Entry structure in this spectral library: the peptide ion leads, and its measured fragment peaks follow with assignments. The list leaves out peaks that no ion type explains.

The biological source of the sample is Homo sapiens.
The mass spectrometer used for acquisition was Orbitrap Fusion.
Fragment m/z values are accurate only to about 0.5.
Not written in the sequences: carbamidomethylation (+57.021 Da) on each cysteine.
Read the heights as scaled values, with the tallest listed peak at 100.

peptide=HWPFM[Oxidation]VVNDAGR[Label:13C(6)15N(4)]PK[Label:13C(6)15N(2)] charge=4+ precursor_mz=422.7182
155.09 35 y1
159.05 32 imm(W)
234.10 17 y2-18
252.10 45 y2
296.13 52 a2
324.14 100 b2
331.16 17 y6^2+
388.18 15 y7^2+
457.23 16 b7^2+ or y4-18
475.31 61 y4
546.32 55 y5
547.29 14 y5 13C
568.21 62 b4
569.23 30 b4 13C
661.31 39 y6
775.35 71 y7
776.36 22 y7 13C
874.42 22 y8
Certainty: 0.99

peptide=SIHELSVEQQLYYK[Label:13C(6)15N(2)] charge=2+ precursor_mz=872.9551
155.11 47 y1
173.11 32 a2
318.16 65 y2
320.17 49 b3-18
338.20 100 b3
448.25 20 b8^2+
467.20 91 b4
481.17 55 y3
576.25 26 y4-18 or b10^2+
580.28 32 b5
594.39 36 y4
649.28 26 b6-18
667.37 23 b6
748.44 25 b7-18
773.03 79 y12^2+
895.41 24 b8
979.43 25 y7
1078.49 24 y8
1151.47 23 b10
1165.53 65 y9
1166.49 39 y9 13C
1278.56 77 y10
1279.56 42 y10 13C
1407.59 48 y11
1408.55 38 y11 13C
Certainty: 0.99

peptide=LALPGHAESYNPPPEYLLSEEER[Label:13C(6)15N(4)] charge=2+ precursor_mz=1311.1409
185.10 11 y1 or b2
314.13 7 y2
424.18 5 a5
561.26 8 a6
589.26 8 b6
632.42 5 a7
659.27 7 y5
660.31 12 b7
772.29 7 y6
789.34 7 b8
876.39 5 b9
885.36 6 y7
1021.47 5 b10-18
1039.40 7 b10
1048.43 8 y8
1085.60 7 y18^2+
1136.53 6 b11-17
1153.52 44 b11
1154.47 23 b11 13C
1162.70 49 y20^2+
1250.54 5 b12
1274.52 13 y10
1371.57 25 y11
1372.57 10 y11 13C
1450.51 8 y12-18
1468.62 100 y12
1469.59 57 y12 13C
1582.57 20 y13
1583.63 13 y13 13C
1745.63 7 y14
1961.67 6 y16
1962.67 6 y16 13C
Certainty: 0.99

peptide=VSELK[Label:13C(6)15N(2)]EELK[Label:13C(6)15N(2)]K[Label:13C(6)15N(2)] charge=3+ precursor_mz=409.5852
137.15 100 y1-18
155.12 20 y1
159.13 8 a2
187.12 3 b2
273.24 4 y2-18
288.20 2 a3
291.26 9 y2
399.86 4 y6^2+
404.30 5 y3
456.38 5 y7^2+
533.40 4 y4
564.37 7 y9^2+
644.36 8 y5-18
662.32 13 y5
663.34 4 y5 13C
798.47 12 y6
799.45 4 y6 13C
911.58 6 y7
912.61 3 y7 13C
Certainty: 0.99

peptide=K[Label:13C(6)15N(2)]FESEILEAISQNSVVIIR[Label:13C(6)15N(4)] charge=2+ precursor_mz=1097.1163
185.12 32 y1
284.14 24 b2
298.13 21 y2
411.22 23 y3
413.24 18 b3
482.25 16 b4-18
510.37 20 y4
611.23 17 b5-18
629.34 19 b5
696.38 19 y6
714.34 17 a6
724.31 21 b6-18
742.33 48 b6
743.36 21 b6 13C
810.48 20 y7
855.49 31 b7
938.52 19 y8
984.44 19 b8
1025.57 100 y9
1026.56 63 y9 13C
1037.41 30 b9-18
1055.50 27 b9
1056.50 15 b9 13C
1138.59 62 y10
1139.61 42 y10 13C
1168.55 31 b10
1169.63 21 b10 13C
1209.67 76 y11
1210.70 61 y11 13C
1338.69 69 y12
1339.66 60 y12 13C
1434.79 28 y13-17
1451.79 72 y13
1564.91 29 y14
Certainty: 0.99